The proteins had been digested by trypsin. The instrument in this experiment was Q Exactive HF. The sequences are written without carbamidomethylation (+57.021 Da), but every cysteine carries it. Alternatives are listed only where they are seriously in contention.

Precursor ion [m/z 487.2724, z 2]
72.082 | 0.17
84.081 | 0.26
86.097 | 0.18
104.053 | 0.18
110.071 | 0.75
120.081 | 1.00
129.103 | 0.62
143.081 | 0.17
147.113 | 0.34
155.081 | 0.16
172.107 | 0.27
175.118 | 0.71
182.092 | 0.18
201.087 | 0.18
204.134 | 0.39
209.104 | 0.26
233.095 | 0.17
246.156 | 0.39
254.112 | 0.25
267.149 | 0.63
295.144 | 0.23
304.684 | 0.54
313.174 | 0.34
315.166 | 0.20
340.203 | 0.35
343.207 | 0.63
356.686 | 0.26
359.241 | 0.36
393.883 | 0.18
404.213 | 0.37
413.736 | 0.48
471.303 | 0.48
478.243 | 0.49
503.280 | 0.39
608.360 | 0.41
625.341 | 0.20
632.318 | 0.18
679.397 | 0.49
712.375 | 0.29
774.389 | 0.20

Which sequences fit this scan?
1) FFAHKPAR | very strong

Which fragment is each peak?
175.118 y1 | 246.156 y2 | 343.207 y3 | 471.303 y4 | 608.360 y5 | 304.684 y5(2+) | 679.397 y6 | 340.203 y6(2+) | 413.736 y7(2+) | 295.144 b2 | 267.149 a2 | 209.104 internal-AH | 84.081 imm(K-NH3) | 110.071 imm(H) | 120.081 imm(F)

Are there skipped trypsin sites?
Missed cleavages: none.

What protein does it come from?
YjgF-like protein (ASPBRDRAFT_35041, A0A1L9U4K4), residues 97 to 104.

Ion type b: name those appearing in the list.
b2.

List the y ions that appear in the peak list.
y1, y2, y3, y4, y5, y6 and y7.